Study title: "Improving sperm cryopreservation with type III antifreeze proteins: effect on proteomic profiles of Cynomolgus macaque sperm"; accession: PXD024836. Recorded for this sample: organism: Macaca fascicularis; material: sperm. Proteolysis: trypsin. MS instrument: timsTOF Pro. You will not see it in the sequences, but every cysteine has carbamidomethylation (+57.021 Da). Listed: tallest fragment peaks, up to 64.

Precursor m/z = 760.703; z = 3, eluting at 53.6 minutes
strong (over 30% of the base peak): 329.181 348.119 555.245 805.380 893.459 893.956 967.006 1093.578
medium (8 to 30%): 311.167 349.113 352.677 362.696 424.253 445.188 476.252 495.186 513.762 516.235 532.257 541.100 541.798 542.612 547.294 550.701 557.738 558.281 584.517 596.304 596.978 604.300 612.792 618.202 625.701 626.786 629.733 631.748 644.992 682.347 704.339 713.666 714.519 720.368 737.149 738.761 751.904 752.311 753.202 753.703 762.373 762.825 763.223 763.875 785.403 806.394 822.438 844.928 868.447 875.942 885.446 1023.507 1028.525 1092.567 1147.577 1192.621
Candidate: SMEFPVNINTTQITTAYGHR
Reliability: 90%
Modifications: none; Formula: C99H154N28O32S; Calculated mass: 2279.1005 Da; Share of listed intensity explained: 38%; Cleavages seen: 7 of 19; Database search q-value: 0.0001
What each peak is:
y16++ M+1 893.956
y7+ 805.380
y16++ 893.459
int(INT) 329.181
y17++ 967.006
b3+ 348.119
b4+ 495.186
int(PVNI) 424.253
y6+ 704.339
y15++ 844.928
y9-H2O+ 1028.525
y6++ 352.677
y4+ 532.257
int(PVN) 311.167
y17+++ 644.992
y10+ 1147.577